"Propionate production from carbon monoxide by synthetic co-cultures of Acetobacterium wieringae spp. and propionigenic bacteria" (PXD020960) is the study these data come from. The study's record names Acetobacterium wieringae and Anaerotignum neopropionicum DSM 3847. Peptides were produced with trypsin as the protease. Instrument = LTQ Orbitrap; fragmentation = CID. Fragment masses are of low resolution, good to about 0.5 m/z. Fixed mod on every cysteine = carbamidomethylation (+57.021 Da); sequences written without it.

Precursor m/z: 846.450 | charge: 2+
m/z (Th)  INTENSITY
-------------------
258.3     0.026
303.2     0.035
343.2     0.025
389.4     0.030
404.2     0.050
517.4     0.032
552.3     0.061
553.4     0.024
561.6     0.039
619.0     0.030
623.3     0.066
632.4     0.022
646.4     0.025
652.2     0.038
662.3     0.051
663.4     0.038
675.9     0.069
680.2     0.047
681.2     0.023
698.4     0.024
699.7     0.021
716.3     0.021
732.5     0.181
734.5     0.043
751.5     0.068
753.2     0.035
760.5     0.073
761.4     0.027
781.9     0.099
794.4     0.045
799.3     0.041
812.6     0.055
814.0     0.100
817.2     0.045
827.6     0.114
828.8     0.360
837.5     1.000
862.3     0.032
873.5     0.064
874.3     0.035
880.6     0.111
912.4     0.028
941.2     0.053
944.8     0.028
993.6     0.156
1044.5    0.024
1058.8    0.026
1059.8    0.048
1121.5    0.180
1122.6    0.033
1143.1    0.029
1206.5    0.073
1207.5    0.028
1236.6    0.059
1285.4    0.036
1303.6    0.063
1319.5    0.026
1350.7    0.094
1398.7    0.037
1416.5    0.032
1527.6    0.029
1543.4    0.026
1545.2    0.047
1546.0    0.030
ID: EVLNDKLEQAYLEK (confidence 0.99)
Modifications: none; Molecular formula: C75H122N18O26; Explained intensity: 55%; Bonds covered: 11 of 13; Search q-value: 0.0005; Source protein: Type I-C CRISPR-associated protein Cas7/Csd2 (cas7c, A0A5D0WVF5); Species: Acetobacterium wieringae; Observed mass: 1690.885 Da
Ion assignments:
y2-H2O+ 258.3
y3+ 389.4
y4+ 552.3
y10++ 619.0
y5+ 623.3
y11++ 675.9
y12++ 732.5
y6-NH3+ 734.5
y6+ 751.5
y13++ 781.9
b7-H2O+ 794.4
b7+ 812.6
parent-H2O++ 837.5
y7+ 880.6
y8+ 993.6
y9+ 1121.5
y10+ 1236.6
b11+ 1303.6
y11+ 1350.7
b12-H2O+ 1398.7